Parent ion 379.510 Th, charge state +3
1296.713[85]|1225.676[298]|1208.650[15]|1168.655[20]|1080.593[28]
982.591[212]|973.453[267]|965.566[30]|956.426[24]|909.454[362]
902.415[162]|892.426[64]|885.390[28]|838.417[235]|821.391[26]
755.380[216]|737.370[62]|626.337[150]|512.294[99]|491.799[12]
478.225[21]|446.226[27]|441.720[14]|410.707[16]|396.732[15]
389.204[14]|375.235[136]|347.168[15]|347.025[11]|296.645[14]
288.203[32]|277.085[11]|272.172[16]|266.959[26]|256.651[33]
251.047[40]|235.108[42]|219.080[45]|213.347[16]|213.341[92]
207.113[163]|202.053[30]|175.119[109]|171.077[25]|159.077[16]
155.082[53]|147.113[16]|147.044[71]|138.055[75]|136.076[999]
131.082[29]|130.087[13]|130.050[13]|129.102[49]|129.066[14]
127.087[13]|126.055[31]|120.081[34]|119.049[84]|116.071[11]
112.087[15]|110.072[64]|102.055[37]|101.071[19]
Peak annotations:
  175.119 y1
  288.203 y2
  375.235 y3
  512.294 y4
  256.651 y4++
  626.337 y5
  755.380 y6
  902.415 y7
  973.453 y8
  235.108 b2
  737.370 y6-H2O
  838.417 y7-CH4SO
  885.390 y7-NH3
  909.454 y8-CH4SO
  956.426 y8-NH3
  478.225 y8-H2O++
  207.113 a2
  219.080 int. AM(+15.99)
  277.085 int. M(+15.99)E
  102.055 Imm-E
  110.072 Imm-H
  112.087 Imm-R-NH3
  136.076 Imm-Y
Shortlist:
1. YAM(+15.99)ENHSLR	0.99
Theoretical neutral mass: 1135.5080 Da | Taxon: Homo sapiens | Neutral mass: 1135.508 Da

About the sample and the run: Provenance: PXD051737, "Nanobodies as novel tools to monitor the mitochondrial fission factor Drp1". Species: Homo sapiens. Conditions of this sample: strain: HEK293; material: cell lysate pull-down (bound fraction); extract: nanotrap immunoprecipitation. Peptides were generated by digestion with trypsin. What were the spectra measured on? Q Exactive HF. Fragments with a clear isotope pattern were recalculated as singly charged ions.